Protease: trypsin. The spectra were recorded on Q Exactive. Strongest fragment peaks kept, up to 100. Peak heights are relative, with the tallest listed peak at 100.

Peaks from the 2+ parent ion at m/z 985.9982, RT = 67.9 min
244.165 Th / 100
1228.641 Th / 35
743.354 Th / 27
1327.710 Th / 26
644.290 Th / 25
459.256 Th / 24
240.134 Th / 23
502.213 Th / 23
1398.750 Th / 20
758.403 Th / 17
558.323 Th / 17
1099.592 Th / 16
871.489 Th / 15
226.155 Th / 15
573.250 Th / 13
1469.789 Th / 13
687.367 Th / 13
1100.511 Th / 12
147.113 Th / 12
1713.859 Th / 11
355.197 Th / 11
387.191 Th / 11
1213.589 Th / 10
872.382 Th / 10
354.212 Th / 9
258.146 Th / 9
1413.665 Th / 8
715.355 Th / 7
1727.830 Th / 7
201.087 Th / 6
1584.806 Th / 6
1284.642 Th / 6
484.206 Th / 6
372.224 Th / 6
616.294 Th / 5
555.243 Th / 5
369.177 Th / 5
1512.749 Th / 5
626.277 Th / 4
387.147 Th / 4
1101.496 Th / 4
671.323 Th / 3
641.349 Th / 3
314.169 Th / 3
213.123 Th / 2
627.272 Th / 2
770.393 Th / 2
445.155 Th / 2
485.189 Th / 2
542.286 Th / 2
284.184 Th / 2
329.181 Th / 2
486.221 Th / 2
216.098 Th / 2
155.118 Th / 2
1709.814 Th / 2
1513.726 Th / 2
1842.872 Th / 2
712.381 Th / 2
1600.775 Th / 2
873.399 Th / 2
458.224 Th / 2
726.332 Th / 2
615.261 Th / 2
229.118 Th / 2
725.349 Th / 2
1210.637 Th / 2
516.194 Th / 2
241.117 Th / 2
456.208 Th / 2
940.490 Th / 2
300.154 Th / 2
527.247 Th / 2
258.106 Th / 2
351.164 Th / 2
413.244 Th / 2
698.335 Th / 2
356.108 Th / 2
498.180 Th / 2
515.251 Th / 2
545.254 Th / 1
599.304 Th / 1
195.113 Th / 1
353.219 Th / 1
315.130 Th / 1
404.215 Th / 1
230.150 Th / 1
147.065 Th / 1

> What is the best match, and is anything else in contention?
KEEDAAVEDLLAEVSQPK (prob. 0.99)

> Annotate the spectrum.
y1 147.113, y2 244.165, y3 372.224, y4 459.256, y5 558.323, y6 687.367, y7 758.403, y8 871.489, y10 1099.592, y11 1228.641, y12 1327.710, y13 1398.750, y14 1469.789, y15 1584.806, y16 1713.859, y17 1842.872, b2 258.146, b3 387.191, b4 502.213, b5 573.250, b6 644.290, b7 743.354, b10 1100.511, b11 1213.589, b12 1284.642, b13 1413.665, b14 1512.749, b16 1727.830, y2-H2O 226.155, y3-H2O 354.212, y3-NH3 355.197, y11-H2O 1210.637, b2-H2O 240.134, b2-NH3 241.117, b3-H2O 369.177, b4-H2O 484.206, b4-NH3 485.189, b5-H2O 555.243, b6-H2O 626.277, b6-NH3 627.272, b7-H2O 725.349, b7-NH3 726.332, b13-H2O²⁺ 698.335, b16-H2O 1709.814, a2 230.150, a5 545.254, a6 616.294, int(AE) 201.087, int(SQ) 216.098, int(VE) 229.118, int(DAA) 258.106, int(AVE) 300.154, int(LAE) 314.169, int(EDAA) 387.147, int(EEDA) 445.155

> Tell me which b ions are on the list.
b2, b3, b4, b5, b6, b7, b10, b11, b12, b13, b14 and b16.

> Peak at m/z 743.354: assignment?
m/z 743.354 corresponds to b7, i.e. the first 7 residues (KEEDAAV), charge 1+.

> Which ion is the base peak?
m/z 244.165 = y2; the last 2 residues (PK), charge 1+.